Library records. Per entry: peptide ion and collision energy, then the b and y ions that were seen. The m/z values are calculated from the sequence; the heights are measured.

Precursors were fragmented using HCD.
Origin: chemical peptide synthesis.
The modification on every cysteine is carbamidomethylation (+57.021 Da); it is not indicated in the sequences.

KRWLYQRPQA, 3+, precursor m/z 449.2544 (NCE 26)
Peak: 218.11, Intensity: 4 [y2]
Peak: 292.69, Intensity: 8 [b4++]
Peak: 315.17, Intensity: 17 [y3]
Peak: 374.22, Intensity: 8 [b5++]
Peak: 381.70, Intensity: 12 [y6++]
Peak: 438.24, Intensity: 29 [y7++]
Peak: 471.27, Intensity: 29 [y4]
Peak: 516.30, Intensity: 21 [b7++]
Peak: 564.82, Intensity: 8 [b8++]
Peak: 584.37, Intensity: 12 [b4]
Peak: 599.33, Intensity: 100 [y5]
Peak: 609.33, Intensity: 21 [y9++]
Peak: 628.85, Intensity: 25 [b9++]
Peak: 747.43, Intensity: 4 [b5]
Peak: 762.39, Intensity: 38 [y6]

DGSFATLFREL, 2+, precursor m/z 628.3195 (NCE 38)
Peak: 132.10, Intensity: 9 [y1]
Peak: 173.06, Intensity: 32 [b2]
Peak: 260.09, Intensity: 33 [b3]
Peak: 407.16, Intensity: 3 [b4]
Peak: 417.25, Intensity: 24 [y3]
Peak: 478.19, Intensity: 4 [b5]
Peak: 564.31, Intensity: 55 [y4]
Peak: 677.40, Intensity: 45 [y5]
Peak: 778.45, Intensity: 99 [y6]
Peak: 849.48, Intensity: 100 [y7]
Peak: 996.55, Intensity: 25 [y8]
Peak: 1083.58, Intensity: 4 [y9]
Peak: 1140.60, Intensity: 3 [y10]

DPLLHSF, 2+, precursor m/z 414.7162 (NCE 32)
Peak: 166.09, Intensity: 77 [y1]
Peak: 213.09, Intensity: 28 [b2]
Peak: 253.12, Intensity: 35 [y2]
Peak: 326.17, Intensity: 31 [b3]
Peak: 357.20, Intensity: 52 [y6++]
Peak: 390.18, Intensity: 100 [y3]
Peak: 503.26, Intensity: 54 [y4]
Peak: 616.35, Intensity: 39 [y5]

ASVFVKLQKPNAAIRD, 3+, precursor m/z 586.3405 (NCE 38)
Peak: 134.04, Intensity: 7 [y1]
Peak: 159.08, Intensity: 13 [b2]
Peak: 258.14, Intensity: 12 [b3]
Peak: 290.15, Intensity: 4 [y2]
Peak: 378.70, Intensity: 12 [y7++]
Peak: 403.23, Intensity: 5 [y3]
Peak: 405.21, Intensity: 8 [b4]
Peak: 442.75, Intensity: 9 [y8++]
Peak: 474.27, Intensity: 8 [y4]
Peak: 504.28, Intensity: 2 [b5]
Peak: 506.78, Intensity: 3 [y9++]
Peak: 545.30, Intensity: 14 [y5]
Peak: 563.32, Intensity: 12 [y10++]
Peak: 627.37, Intensity: 38 [y11++]
Peak: 659.35, Intensity: 18 [y6]
Peak: 676.90, Intensity: 15 [y12++]
Peak: 745.46, Intensity: 4 [b7]
Peak: 750.44, Intensity: 16 [y13++]
Peak: 756.40, Intensity: 100 [y7]
Peak: 799.97, Intensity: 2 [y14++]
Peak: 884.49, Intensity: 23 [y8]
Peak: 1012.55, Intensity: 20 [y9]
Peak: 1125.64, Intensity: 16 [y10]
Peak: 1253.73, Intensity: 4 [y11]

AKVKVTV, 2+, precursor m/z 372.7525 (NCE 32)
Peak: 118.09, Intensity: 59 [y1]
Peak: 200.14, Intensity: 59 [b2]
Peak: 219.13, Intensity: 82 [y2]
Peak: 263.69, Intensity: 3 [b5++]
Peak: 299.21, Intensity: 32 [b3]
Peak: 314.21, Intensity: 6 [b6++]
Peak: 318.20, Intensity: 21 [y3]
Peak: 337.23, Intensity: 28 [y6++]
Peak: 427.30, Intensity: 10 [b4]
Peak: 446.30, Intensity: 66 [y4]
Peak: 526.37, Intensity: 18 [b5]
Peak: 545.37, Intensity: 100 [y5]
Peak: 627.42, Intensity: 17 [b6]
Peak: 673.46, Intensity: 17 [y6]

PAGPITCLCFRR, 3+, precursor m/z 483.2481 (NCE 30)
Peak: 169.10, Intensity: 14 [b2]
Peak: 175.12, Intensity: 9 [y1]
Peak: 226.12, Intensity: 9 [b3]
Peak: 506.74, Intensity: 6 [y7++]
Peak: 563.29, Intensity: 4 [y8++]
Peak: 611.81, Intensity: 21 [y9++]
Peak: 638.32, Intensity: 1 [y4]
Peak: 640.32, Intensity: 100 [y10++]
Peak: 675.84, Intensity: 97 [y11++]
Peak: 810.42, Intensity: 1 [b8]

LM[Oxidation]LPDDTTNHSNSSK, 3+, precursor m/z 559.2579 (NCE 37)
Peak: 147.11, Intensity: 16 [y1]
Peak: 234.14, Intensity: 16 [y2]
Peak: 261.13, Intensity: 93 [b2]
Peak: 321.18, Intensity: 12 [y3]
Peak: 330.16, Intensity: 3 [y6++]
Peak: 374.21, Intensity: 10 [b3]
Peak: 387.18, Intensity: 2 [y7++]
Peak: 435.22, Intensity: 9 [y4]
Peak: 437.70, Intensity: 3 [y8++]
Peak: 488.23, Intensity: 8 [y9++]
Peak: 522.25, Intensity: 36 [y5]
Peak: 545.74, Intensity: 18 [y10++]
Peak: 603.26, Intensity: 18 [y11++]
Peak: 651.78, Intensity: 100 [y12++]
Peak: 659.31, Intensity: 25 [y6]
Peak: 708.32, Intensity: 14 [y13++]
Peak: 773.35, Intensity: 16 [y7]
Peak: 874.40, Intensity: 18 [y8]
Peak: 975.45, Intensity: 14 [y9]
Peak: 1090.48, Intensity: 16 [y10]
Peak: 1205.50, Intensity: 23 [y11]
Peak: 1302.56, Intensity: 13 [y12]

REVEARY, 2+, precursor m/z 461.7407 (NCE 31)
Peak: 182.08, Intensity: 19 [y1]
Peak: 286.15, Intensity: 9 [b2]
Peak: 338.18, Intensity: 4 [y2]
Peak: 371.20, Intensity: 34 [b6++]
Peak: 385.22, Intensity: 15 [b3]
Peak: 409.22, Intensity: 73 [y3]
Peak: 514.26, Intensity: 100 [b4]
Peak: 538.26, Intensity: 8 [y4]
Peak: 585.30, Intensity: 34 [b5]
Peak: 637.33, Intensity: 26 [y5]
Peak: 766.37, Intensity: 27 [y6]

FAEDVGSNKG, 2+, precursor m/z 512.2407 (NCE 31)
Peak: 204.13, Intensity: 10 [y2]
Peak: 219.11, Intensity: 87 [b2]
Peak: 281.15, Intensity: 2 [y6++]
Peak: 318.18, Intensity: 12 [y3]
Peak: 348.16, Intensity: 11 [b3]
Peak: 405.21, Intensity: 10 [y4]
Peak: 462.23, Intensity: 65 [y5]
Peak: 463.18, Intensity: 20 [b4]
Peak: 561.30, Intensity: 36 [y6]
Peak: 676.33, Intensity: 45 [y7]
Peak: 805.37, Intensity: 100 [y8]
Peak: 876.41, Intensity: 51 [y9]

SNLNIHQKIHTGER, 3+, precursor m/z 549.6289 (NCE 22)
Peak: 202.08, Intensity: 50 [b2]
Peak: 300.15, Intensity: 17 [y5++]
Peak: 462.23, Intensity: 17 [y4]
Peak: 524.80, Intensity: 33 [b9++]
Peak: 553.30, Intensity: 83 [y9++]
Peak: 593.33, Intensity: 33 [b10++]
Peak: 599.29, Intensity: 33 [y5]
Peak: 609.84, Intensity: 33 [y10++]
Peak: 666.86, Intensity: 100 [y11++]
Peak: 723.40, Intensity: 100 [y12++]

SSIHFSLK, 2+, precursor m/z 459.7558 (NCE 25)
Peak: 147.11, Intensity: 36 [y1]
Peak: 175.07, Intensity: 22 [b2]
Peak: 260.20, Intensity: 7 [y2]
Peak: 288.16, Intensity: 2 [b3]
Peak: 316.18, Intensity: 35 [y5++]
Peak: 347.23, Intensity: 19 [y3]
Peak: 372.72, Intensity: 69 [y6++]
Peak: 416.24, Intensity: 50 [y7++]
Peak: 425.21, Intensity: 23 [b4]
Peak: 494.30, Intensity: 51 [y4]
Peak: 572.28, Intensity: 13 [b5]
Peak: 631.36, Intensity: 100 [y5]
Peak: 659.31, Intensity: 17 [b6]
Peak: 744.44, Intensity: 35 [y6]
Peak: 772.40, Intensity: 13 [b7]
Peak: 831.47, Intensity: 6 [y7]

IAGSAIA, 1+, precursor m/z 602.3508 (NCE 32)
Peak: 185.13, Intensity: 38 [b2]
Peak: 203.14, Intensity: 11 [y2]
Peak: 242.15, Intensity: 12 [b3]
Peak: 329.18, Intensity: 42 [b4]
Peak: 400.22, Intensity: 100 [b5]
Peak: 513.30, Intensity: 8 [b6]

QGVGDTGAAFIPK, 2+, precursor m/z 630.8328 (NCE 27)
Peak: 147.11, Intensity: 5 [y1]
Peak: 186.09, Intensity: 12 [b2]
Peak: 244.17, Intensity: 100 [y2]
Peak: 285.16, Intensity: 24 [b3]
Peak: 342.18, Intensity: 2 [b4]
Peak: 357.25, Intensity: 11 [y3]
Peak: 457.20, Intensity: 2 [b5]
Peak: 460.25, Intensity: 3 [y9++]
Peak: 504.32, Intensity: 5 [y4]
Peak: 538.29, Intensity: 3 [y11++]
Peak: 575.36, Intensity: 7 [y5]
Peak: 646.39, Intensity: 5 [y6]
Peak: 703.41, Intensity: 24 [y7]
Peak: 757.35, Intensity: 2 [b9]
Peak: 804.46, Intensity: 26 [y8]
Peak: 904.42, Intensity: 4 [b10]
Peak: 919.49, Intensity: 10 [y9]
Peak: 976.51, Intensity: 40 [y10]
Peak: 1017.50, Intensity: 6 [b11]
Peak: 1075.58, Intensity: 8 [y11]
Peak: 1132.60, Intensity: 7 [y12]

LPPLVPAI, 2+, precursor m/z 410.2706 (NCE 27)
Peak: 132.10, Intensity: 53 [y1]
Peak: 203.14, Intensity: 11 [y2]
Peak: 211.14, Intensity: 23 [b2]
Peak: 300.19, Intensity: 45 [y3]
Peak: 308.20, Intensity: 17 [b3]
Peak: 421.28, Intensity: 20 [b4]
Peak: 520.35, Intensity: 100 [b5]
Peak: 617.40, Intensity: 4 [b6]
Peak: 688.44, Intensity: 23 [b7]